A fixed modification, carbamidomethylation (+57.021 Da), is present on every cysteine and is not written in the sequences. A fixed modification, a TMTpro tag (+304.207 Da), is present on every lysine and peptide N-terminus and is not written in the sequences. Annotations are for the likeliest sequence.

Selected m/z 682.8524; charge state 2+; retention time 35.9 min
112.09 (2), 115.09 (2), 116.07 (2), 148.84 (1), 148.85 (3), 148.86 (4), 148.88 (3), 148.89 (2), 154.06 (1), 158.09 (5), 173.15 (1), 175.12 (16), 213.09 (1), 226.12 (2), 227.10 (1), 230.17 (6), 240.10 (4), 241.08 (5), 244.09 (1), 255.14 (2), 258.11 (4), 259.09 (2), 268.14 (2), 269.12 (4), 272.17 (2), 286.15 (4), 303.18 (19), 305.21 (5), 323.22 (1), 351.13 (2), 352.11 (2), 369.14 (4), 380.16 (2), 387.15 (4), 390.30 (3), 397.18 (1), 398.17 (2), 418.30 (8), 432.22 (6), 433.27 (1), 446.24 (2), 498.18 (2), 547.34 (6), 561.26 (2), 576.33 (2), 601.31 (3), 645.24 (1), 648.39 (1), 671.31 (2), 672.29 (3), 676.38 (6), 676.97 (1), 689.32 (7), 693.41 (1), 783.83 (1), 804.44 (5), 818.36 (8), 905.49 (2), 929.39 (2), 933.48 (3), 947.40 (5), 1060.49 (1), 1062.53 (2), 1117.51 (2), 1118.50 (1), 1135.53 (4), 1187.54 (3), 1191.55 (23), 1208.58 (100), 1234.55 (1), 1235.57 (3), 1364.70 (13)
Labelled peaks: {"175.12": "y1 +R", "303.18": "y2 +Q", "432.22": "y3 +E", "561.26": "y4 +E", "689.32": "y5 +Q", "818.36": "y6 +E", "947.40": "y7 +E", "418.30": "b1 +I", "547.34": "b2 +E", "676.38": "b3 +E", "804.44": "b4 +Q", "933.48": "b5 +E", "1062.53": "b6 +E", "158.09": "y1-NH3", "286.15": "y2-NH3", "671.31": "y5-H2O", "672.29": "y5-NH3", "929.39": "y7-H2O", "390.30": "a1", "648.39": "a3", "905.49": "a5", "1364.70": "precursor", "369.14": "internal-EEQ-H2O", "387.15": "internal-EEQ", "112.09": "imm. R-NH3", "305.21": "tag ion"}
Candidates:
#1 IEEQEEQR | almost certain, 99%
Modifications: only the fixed ones
Elemental formula: C50[13C]7H94N14[15N]2O22
Monoisotopic mass: 1363.6904 Da
Matched intensity: 39%
Cleavages seen: 7 of 7
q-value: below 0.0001
Taxon: Mus musculus
Observed mass: 1363.690 Da

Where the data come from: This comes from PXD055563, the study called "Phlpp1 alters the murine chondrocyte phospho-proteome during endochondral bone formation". The biological source of the sample is Mus musculus. Experimental condition: material: chondrocytes; extract: total protein (unenriched); fraction: 05. The proteins were cleaved with trypsin. Run on Orbitrap Fusion Lumos.